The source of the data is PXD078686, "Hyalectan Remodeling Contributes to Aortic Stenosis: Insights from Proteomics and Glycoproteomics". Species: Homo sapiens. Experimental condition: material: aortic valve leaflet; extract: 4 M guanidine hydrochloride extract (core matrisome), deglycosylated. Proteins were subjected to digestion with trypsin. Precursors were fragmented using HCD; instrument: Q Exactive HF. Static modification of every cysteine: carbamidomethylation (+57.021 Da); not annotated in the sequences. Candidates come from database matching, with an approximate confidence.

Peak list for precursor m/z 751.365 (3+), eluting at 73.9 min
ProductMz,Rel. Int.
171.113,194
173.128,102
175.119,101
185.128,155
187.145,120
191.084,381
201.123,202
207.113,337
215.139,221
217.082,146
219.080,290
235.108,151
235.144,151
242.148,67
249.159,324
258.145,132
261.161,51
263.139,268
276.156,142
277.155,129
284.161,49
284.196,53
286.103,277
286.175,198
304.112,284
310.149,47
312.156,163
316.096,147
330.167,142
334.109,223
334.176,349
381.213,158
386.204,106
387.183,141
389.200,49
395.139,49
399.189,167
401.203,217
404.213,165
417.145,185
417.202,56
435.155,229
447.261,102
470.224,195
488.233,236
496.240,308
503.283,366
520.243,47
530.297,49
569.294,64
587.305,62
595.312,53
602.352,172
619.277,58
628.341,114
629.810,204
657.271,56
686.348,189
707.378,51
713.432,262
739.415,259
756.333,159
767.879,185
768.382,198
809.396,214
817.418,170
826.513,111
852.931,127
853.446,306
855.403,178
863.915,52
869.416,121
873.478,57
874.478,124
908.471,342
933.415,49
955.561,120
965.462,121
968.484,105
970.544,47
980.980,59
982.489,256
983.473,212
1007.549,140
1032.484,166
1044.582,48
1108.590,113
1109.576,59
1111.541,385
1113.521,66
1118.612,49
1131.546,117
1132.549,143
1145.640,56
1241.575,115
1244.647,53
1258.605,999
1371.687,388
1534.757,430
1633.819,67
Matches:
#1 MSDTLAVYIFEENHVVQEK | 99%
Modifications: none | Intensity explained: 64% | Cleavages seen: 16 of 18 | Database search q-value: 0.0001 | Protein match: MAM domain-containing protein 2 (MAMDC2, Q7Z304) | Measured neutral mass: 2251.073 Da | Order taken from the database: M1-S2, E18-K19
Marked peaks: [(171.113, "AV internal"), (185.128, "LA internal"), (187.145, "TL-CO internal"), (191.084, "a2"), (215.139, "TL internal"), (217.082, "DT internal"), (219.080, "b2"), (235.144, "VY-CO internal"), (249.159, "YI-CO internal"), (258.145, "y2-H2O"), (261.161, "IF internal"), (263.139, "VY internal"), (276.156, "y2"), (277.155, "YI internal"), (284.196, "LAV internal"), (286.103, "SDT-H2O internal"), (286.175, "TLA internal"), (304.112, "SDT internal"), (312.156, "DTL-H2O internal"), (316.096, "b3-H2O"), (330.167, "DTL internal"), (334.109, "b3"), (334.176, "AVY internal"), (386.204, "y3-H2O"), (387.183, "y3-NH3"), (401.203, "DTLA internal"), (404.213, "y3"), (417.145, "b4-H2O"), (417.202, "SDTL internal"), (435.155, "b4"), (447.261, "LAVY internal"), (503.283, "y4"), (602.352, "y5"), (619.277, "b6"), (629.810, "y10++"), (686.348, "y11++"), (739.415, "y6"), (767.879, "y12++"), (768.382, "y12++ iso1"), (817.418, "y13++"), (852.931, "y14++"), (853.446, "y7"), (965.462, "y8-NH3"), (982.489, "y8"), (1111.541, "y9"), (1241.575, "y10-NH3"), (1258.605, "y10"), (1371.687, "y11"), (1534.757, "y12"), (1633.819, "y13")]